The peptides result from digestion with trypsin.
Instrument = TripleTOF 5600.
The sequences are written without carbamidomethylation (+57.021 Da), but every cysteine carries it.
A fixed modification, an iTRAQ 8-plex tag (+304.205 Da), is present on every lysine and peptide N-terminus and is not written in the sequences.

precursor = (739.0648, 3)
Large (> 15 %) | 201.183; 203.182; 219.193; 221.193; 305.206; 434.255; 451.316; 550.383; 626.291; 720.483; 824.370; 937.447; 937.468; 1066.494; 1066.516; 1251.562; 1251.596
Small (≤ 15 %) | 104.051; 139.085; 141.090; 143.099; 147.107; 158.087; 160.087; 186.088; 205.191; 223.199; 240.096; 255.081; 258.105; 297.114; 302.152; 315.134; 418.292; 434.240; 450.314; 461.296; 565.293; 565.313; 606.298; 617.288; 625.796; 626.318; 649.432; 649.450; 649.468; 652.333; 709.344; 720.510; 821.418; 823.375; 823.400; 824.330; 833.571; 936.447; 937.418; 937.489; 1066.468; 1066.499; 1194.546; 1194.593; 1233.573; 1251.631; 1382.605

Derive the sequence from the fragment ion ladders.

The neutral mass of the precursor (m/z 739.0648, 3+) is 2214.173 Da.

From a start of water plus a proton (19.018), the y ions read from the C-terminal end:
y1 451.316: +432.298 = K(+304.21)
y2 550.383: +99.067 = V
y3 649.450: +99.067 = V
y4 720.483: +71.033 = A
y5 833.571: +113.088 = L/I
From the final y ion to the full peptide (MH+): 1381.61 = a stretch of undetermined residues

Reading the b ions from the N-terminus, with a proton (1.007) as the start:
b1 434.255: +433.248 = E with the terminal +304.21
b2 565.293: +131.038 = M
b3 652.333: +87.040 = S
b4 709.344: +57.011 = G
b5 824.370: +115.026 = D
b6 937.468: +113.098 = L/I
b7 1066.499: +129.031 = E
b8 1194.546: +128.047 = Q
b9 1251.562: +57.016 = G
b10 1382.605: +131.043 = M

Peptide: EMSGDLEQGMLAVVK | calculated mass: 2214.185 Da. The mass differences alone cannot distinguish L from I.

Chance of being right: 99%
What each peak is: 104.051 -> imm. M, 186.088 -> internal QG, 240.096 -> internal EQ-H2O, 258.105 -> internal EQ, 302.152 -> internal GML, 434.255 -> b1, 451.316 -> y1, 550.383 -> y2, 565.293 -> b2, 649.450 -> y3, 652.333 -> b3, 709.344 -> b4, 720.483 -> y4, 824.370 -> b5, 833.571 -> y5, 937.468 -> b6, 1066.499 -> b7, 1194.546 -> b8, 1233.573 -> b9-H2O, 1251.562 -> b9, 1382.605 -> b10